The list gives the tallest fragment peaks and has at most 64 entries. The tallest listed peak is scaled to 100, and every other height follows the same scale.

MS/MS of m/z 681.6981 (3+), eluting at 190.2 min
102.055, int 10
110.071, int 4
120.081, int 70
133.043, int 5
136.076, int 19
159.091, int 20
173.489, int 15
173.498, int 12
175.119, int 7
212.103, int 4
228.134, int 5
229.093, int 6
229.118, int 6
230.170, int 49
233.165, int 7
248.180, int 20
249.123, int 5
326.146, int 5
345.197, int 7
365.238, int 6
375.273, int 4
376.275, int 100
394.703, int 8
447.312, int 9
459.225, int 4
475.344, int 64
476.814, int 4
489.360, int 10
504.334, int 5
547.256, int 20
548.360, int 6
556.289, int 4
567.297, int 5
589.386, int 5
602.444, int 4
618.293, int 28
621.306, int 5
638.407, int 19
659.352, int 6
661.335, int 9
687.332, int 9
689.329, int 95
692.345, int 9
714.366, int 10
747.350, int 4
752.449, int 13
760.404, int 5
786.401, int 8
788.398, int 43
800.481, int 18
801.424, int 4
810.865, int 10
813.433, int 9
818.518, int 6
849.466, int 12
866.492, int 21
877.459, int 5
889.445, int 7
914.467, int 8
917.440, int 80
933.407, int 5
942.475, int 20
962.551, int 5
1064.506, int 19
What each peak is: 376.275: y1; 689.329: b5; 917.440: b7; 120.081: imm F; 475.344: y2; 230.170: whole tag; 788.398: b6; 618.293: b4; 866.492: y5; 547.256: b3; 1064.506: b8; 136.076: imm Y; 638.407: y3; 752.449: y4; 849.466: y5-17; 102.055: imm E; 661.335: a5; 345.197: b1; 889.445: a7; 229.118: internal-VE; 229.093: internal-NN; 760.404: a6; 962.551: y6-17; 228.134: internal-IN
Best match: [TMT6plex]-DSDAAVEFINNYVK[TMT6plex] (99%)
Precursor mass error: -0.1 ppm
Matched intensity: 69%
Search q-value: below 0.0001
Neutral mass: 2042.072 Da

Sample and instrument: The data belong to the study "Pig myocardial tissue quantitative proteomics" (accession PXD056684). The biological source of the sample is Sus scrofa domesticus. Recorded for this sample: strain: Large White; material: myocardial tissue. Digestion protease: trypsin. Precursors were fragmented using HCD; instrument: Orbitrap Fusion.